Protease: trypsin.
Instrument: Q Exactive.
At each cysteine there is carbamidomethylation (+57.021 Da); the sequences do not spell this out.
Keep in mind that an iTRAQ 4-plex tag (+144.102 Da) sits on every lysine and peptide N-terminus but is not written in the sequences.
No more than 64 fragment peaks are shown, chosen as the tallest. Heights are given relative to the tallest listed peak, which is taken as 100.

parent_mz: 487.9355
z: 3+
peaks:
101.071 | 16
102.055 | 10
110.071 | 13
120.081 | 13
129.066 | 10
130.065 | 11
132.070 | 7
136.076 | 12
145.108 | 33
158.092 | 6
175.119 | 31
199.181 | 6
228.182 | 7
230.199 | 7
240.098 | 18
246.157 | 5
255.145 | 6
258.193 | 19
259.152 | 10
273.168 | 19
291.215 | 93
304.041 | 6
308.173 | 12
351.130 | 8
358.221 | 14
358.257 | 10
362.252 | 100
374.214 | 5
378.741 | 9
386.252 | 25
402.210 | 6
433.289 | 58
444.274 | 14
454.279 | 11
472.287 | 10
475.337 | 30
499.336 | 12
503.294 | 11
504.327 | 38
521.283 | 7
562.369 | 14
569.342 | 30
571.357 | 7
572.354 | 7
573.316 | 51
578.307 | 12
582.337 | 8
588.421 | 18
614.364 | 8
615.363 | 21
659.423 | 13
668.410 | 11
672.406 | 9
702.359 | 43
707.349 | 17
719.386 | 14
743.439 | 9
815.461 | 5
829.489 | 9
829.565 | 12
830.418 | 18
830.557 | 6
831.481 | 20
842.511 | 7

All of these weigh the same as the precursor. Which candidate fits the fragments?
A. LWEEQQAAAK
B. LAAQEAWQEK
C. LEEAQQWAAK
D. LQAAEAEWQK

LWEEQQAAAK, candidate A. Compare the matched b and y ions: 9 for A, 2 for B, 5 for C and 3 for D.

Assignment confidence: secure
Marked peaks: 291.215: y1; 362.252: y2; 433.289: y3; 504.327: y4; 402.210: y9+++; 258.193: b1; 444.274: b2; 573.316: b3; 702.359: b4; 830.418: b5; 615.363: y5-NH3; 230.199: a1; 101.071: immonium Q; 102.055: immonium E; 145.108: whole tag